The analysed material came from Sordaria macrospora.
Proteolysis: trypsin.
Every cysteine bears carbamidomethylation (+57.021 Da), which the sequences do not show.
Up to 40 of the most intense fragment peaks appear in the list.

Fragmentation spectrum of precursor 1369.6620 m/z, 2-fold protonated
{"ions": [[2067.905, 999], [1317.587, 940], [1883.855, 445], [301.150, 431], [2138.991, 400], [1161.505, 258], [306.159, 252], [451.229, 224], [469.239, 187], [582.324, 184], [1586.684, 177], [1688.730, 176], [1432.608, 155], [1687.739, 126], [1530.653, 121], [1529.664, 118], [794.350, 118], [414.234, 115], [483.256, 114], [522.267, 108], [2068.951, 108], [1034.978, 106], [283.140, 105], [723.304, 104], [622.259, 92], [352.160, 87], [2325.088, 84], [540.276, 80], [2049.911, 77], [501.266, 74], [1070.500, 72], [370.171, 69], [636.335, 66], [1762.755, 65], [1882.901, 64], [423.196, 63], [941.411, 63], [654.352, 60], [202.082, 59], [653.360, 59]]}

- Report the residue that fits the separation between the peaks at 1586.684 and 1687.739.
  A residue mass of 101.048, that of threonine (T), matches the observed gap of 101.055.

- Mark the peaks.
  y2: 306.16
y6: 622.26
y7: 723.30
y8: 794.35
y9: 941.41
y11: 1161.51
y13: 1317.59
y14: 1432.61
y15: 1529.66
y16: 1586.68
y17: 1687.74
y19: 1883.86
y22: 2138.99
y24: 2325.09
b2: 202.08
b3: 301.15
b4: 414.23
b5: 501.27
y21-H2O: 2049.91
b3-H2O: 283.14
b5-H2O: 483.26
b6-H2O: 582.32
b7-H2O: 653.36
b7-NH3: 654.35
y17+i: 1688.73

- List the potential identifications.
    NSVISVAPSPVTGPN(deam)GVGYFATGSGDMR (prob. 0.99)

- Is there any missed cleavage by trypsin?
  None present.

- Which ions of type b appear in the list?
  b2, b3, b4 and b5.

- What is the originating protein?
  Transcriptional repressor Tup1 N-terminal domain-containing protein (SMACR_07111, A0A8S8ZQ94), residues 571 to 598.

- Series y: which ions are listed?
  y2, y6, y7, y8, y9, y11, y13, y14, y15, y16, y17, y19, y22 and y24.